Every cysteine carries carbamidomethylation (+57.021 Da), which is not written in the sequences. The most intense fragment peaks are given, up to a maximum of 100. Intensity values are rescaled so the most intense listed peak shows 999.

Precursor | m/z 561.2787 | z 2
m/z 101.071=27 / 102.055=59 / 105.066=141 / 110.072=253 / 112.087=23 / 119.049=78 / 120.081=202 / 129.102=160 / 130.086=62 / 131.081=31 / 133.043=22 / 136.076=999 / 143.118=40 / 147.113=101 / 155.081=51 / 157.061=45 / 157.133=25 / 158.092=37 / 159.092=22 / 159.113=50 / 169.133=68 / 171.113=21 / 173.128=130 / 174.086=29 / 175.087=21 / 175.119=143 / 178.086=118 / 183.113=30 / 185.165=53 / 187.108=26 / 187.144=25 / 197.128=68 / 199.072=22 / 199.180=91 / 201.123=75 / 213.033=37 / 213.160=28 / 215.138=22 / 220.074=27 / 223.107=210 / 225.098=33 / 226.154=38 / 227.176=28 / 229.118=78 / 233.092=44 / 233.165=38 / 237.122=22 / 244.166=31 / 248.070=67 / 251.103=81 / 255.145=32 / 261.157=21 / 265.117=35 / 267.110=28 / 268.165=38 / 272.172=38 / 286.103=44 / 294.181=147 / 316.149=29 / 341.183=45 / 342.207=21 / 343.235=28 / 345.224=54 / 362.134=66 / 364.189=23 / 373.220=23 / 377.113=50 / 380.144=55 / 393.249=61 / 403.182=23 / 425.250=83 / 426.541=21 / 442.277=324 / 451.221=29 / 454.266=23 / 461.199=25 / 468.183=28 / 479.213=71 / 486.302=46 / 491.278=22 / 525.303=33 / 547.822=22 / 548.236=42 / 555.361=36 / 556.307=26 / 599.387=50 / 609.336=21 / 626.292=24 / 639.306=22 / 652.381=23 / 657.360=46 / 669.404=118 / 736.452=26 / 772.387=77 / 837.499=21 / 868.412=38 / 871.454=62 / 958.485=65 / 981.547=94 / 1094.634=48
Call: YSVDTYVFK
Certainty: 0.99
PTMs: none
Chemical formula: C54H76N10O16
Calculated monoisotopic mass: 1120.5441 Da
Precursor error: -1.1 ppm
Bonds covered: 8 of 8
From protein: Ubiquitin-conjugating enzyme E2 variant 3 (Uevld, Q3U1V6)
Organism: Mus musculus
Precursor neutral mass: 1120.543 Da
Order not shown by the fragments: none
Peak identities:
120.081,imm F
129.102,y1-H2O
130.086,y1-NH3
136.076,imm Y
147.113,y1
223.107,a2
233.092,b2-H2O
251.103,b2
294.181,y2
316.149,internal VDT
362.134,internal DTY-H2O
364.189,internal TYV
380.144,internal DTY
393.249,y3
403.182,internal SVDT
479.213,internal VDTY
548.236,b5-H2O
556.307,y4
657.360,y5
772.387,y6
871.454,y7
958.485,y8

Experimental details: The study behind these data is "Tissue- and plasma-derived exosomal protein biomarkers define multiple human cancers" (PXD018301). The study covers Homo sapiens and Mus musculus. Proteolytic enzyme: trypsin. How were the ions fragmented? By HCD.